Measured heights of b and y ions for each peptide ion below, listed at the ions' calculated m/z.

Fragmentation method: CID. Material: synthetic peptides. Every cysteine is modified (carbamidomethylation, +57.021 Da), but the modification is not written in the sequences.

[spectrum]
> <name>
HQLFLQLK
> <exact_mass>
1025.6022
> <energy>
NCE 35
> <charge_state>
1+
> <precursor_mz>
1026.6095
#mass|I|assignment
379.209|4|b3
388.255|1|y3
501.340|8|y4
526.277|11|b4
639.361|28|b5
648.408|15|y5
761.492|37|y6
767.420|64|b6
880.504|100|b7
889.551|13|y7

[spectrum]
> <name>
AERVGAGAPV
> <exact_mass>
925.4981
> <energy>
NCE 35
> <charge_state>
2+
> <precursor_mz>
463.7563
#mass|I|assignment
201.087|1|b2
215.139|74|y2
257.143|1|b5^2
286.176|2|y3
292.661|1|b6^2
343.198|2|y4
356.690|4|b8^2
357.188|4|b3
363.716|1|y8^2
405.217|14|b9^2
414.235|1|y5
428.238|1|y9^2
456.257|2|b4
471.256|1|y6
513.278|1|b5
570.325|2|y7
584.315|4|b6
641.337|3|b7
712.374|100|b8
726.426|3|y8
809.426|1|b9
855.468|1|y9

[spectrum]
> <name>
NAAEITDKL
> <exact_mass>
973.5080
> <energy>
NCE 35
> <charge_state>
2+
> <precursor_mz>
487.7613
#mass|I|assignment
132.102|1|y1
186.087|40|b2
257.124|22|b3
260.197|7|y2
295.181|1|y5^2
375.224|23|y3
386.167|35|b4
395.221|3|y7^2
422.214|39|b8^2
430.740|6|y8^2
476.271|35|y4
499.251|18|b5
589.356|43|y5
600.299|10|b6
715.326|13|b7
718.398|57|y6
789.435|100|y7
843.421|46|b8
860.472|3|y8

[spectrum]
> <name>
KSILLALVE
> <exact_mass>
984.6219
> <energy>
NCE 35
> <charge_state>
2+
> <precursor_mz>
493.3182
#mass|I|assignment
221.655|1|b4^2
247.129|55|y2
278.197|1|b5^2
313.715|1|b6^2
329.218|3|b3
360.213|18|y3
431.250|67|y4
442.302|20|b4
544.334|14|y5
555.386|93|b5
626.424|44|b6
657.418|5|y6
739.508|95|b7
770.502|1|y7
838.576|100|b8
857.534|1|y8

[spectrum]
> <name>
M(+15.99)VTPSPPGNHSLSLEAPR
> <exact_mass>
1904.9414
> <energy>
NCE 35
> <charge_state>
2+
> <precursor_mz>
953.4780
#mass|I|assignment
272.172|1|y2
343.209|8|y3
348.159|8|b3
445.212|1|b4
472.251|5|y4
505.275|1|y9^2
532.244|7|b5
561.256|1|b11^2
562.296|1|y10^2
585.336|7|y5
590.807|1|y11^2
629.296|1|b6
639.333|4|y12^2
661.314|3|b13^2
672.367|10|y6
687.860|100|y13^2
726.349|1|b7
731.376|14|y14^2
779.902|83|y15^2
782.377|3|b15^2
783.371|5|b8
785.452|7|y7
830.426|48|y16^2
872.484|14|y8
897.413|4|b9
1009.543|12|y9
1034.472|4|b10
1121.504|2|b11
1123.585|3|y10
1180.607|4|y11
1234.589|6|b12
1277.660|15|y12
1321.620|6|b13
1374.712|50|y13
1434.705|5|b14
1461.745|6|y14
1558.797|40|y15
1563.747|11|b15
1634.784|8|b16
1659.845|3|y16
1731.837|2|b17

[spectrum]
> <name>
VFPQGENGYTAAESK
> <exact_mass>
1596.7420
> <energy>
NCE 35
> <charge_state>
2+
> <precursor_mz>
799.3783
#mass|I|assignment
234.145|1|y2
247.144|1|b2
344.197|1|b3
363.187|1|y3
385.190|1|y7^2
434.225|1|y4
472.255|1|b4
505.262|1|y5
529.277|1|b5
606.309|1|y6
658.320|1|b6
676.310|100|y13^2
749.844|2|y14^2
769.373|1|y7
772.362|1|b7
826.394|1|y8
829.384|1|b8
940.437|1|y9
992.447|1|b9
1069.480|1|y10
1093.495|1|b10
1126.501|2|y11
1164.532|1|b11
1235.569|1|b12
1254.560|1|y12
1351.612|2|y13
1364.612|1|b13
1451.644|1|b14

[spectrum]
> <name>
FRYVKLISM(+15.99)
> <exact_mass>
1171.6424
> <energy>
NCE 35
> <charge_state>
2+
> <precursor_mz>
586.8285
#mass|I|assignment
166.053|2|y1
253.085|54|y2
304.177|8|b2
304.178|8|y5^2
366.169|12|y3
404.247|8|b6^2
435.244|1|y7^2
460.789|33|b7^2
467.240|4|b3
479.253|10|y4
504.305|17|b8^2
513.294|16|y8^2
566.309|26|b4
607.348|9|y5
694.404|41|b5
706.417|3|y6
807.488|42|b6
869.480|11|y7
920.572|100|b7
1007.604|9|b8
1025.581|4|y8

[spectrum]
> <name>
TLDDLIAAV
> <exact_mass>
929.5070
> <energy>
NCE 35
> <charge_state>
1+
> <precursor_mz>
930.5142
#mass|I|assignment
260.160|1|y3
330.166|1|b3
373.245|1|y4
445.193|4|b4
486.329|1|y5
558.277|11|b5
601.356|1|y6
671.361|33|b6
716.383|1|y7
742.398|45|b7
813.435|100|b8
829.467|1|y8

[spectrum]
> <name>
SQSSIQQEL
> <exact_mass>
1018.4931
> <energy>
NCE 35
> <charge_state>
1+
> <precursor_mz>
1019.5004
#mass|I|assignment
303.130|1|b3
389.203|5|y3
390.162|1|b4
503.246|9|b5
517.262|32|y4
630.346|10|y5
631.305|22|b6
717.378|7|y6
759.363|43|b7
804.410|33|y7
888.406|100|b8
932.468|1|y8

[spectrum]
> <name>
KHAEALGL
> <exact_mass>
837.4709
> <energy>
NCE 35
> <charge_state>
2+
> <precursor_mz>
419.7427
#mass|I|assignment
132.102|11|y1
189.123|54|y2
233.624|1|b4^2
266.161|11|b2
269.143|1|b5^2
302.207|12|y3
325.685|17|b6^2
337.198|19|b3
354.195|33|b7^2
355.695|1|y7^2
373.245|8|y4
466.241|13|b4
502.287|13|y5
537.278|13|b5
573.324|10|y6
650.362|100|b6
707.383|38|b7
710.383|2|y7

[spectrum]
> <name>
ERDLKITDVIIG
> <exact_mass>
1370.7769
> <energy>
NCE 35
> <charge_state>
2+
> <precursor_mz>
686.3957
#mass|I|assignment
286.151|2|b2
302.207|2|y3
378.224|1|b6^2
401.178|8|b3
401.276|8|y4
486.261|7|b8^2
486.310|7|y9^2
514.262|11|b4
516.303|1|y5
535.796|23|b9^2
592.338|100|b10^2
617.350|2|y6
621.874|7|y11^2
642.357|11|b5
648.880|79|b11^2
730.435|1|y7
755.441|17|b6
856.489|7|b7
858.529|1|y8
971.516|14|b8
971.614|14|y9
1070.584|11|b9
1086.641|1|y10
1183.668|7|b10
1296.752|1|b11